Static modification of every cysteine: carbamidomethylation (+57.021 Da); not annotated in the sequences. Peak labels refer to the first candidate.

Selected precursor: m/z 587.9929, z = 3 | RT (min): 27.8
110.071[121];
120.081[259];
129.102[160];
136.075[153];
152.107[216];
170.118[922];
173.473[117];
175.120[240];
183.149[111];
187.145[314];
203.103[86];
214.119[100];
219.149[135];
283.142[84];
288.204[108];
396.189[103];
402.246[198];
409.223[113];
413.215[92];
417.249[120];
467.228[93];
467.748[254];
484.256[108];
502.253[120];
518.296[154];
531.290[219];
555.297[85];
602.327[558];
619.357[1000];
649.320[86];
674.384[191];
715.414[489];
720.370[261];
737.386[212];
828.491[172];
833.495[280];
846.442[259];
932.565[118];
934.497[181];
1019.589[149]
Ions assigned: [(619.36, "y5"), (602.33, "y5-NH3"), (833.50, "y6"), (120.08, "Imm-F"), (175.12, "y1"), (1019.59, "y8"), (417.25, "y6^2+"), (932.57, "y7"), (409.22, "y3"), (484.26, "b6"), (396.19, "b5-NH3"), (214.12, "int(AAA)"), (467.23, "b6-NH3"), (413.22, "b5"), (555.30, "b7")]
Proposed peptide: QAAAAAASTSVK(+86.04)PIFSR
Estimated confidence: 0.90
Precursor mass error: +8.4 ppm
Explained intensity: 39%
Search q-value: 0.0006
Observed mass: 1760.957 Da
Order not shown by the fragments: Q1-A5, S8-T9, P13-I14, F15-S16

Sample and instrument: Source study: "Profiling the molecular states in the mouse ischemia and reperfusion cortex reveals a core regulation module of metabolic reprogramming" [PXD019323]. This one is from Mus musculus. Digested with trypsin. Instrument and fragmentation method: Q Exactive Plus, HCD.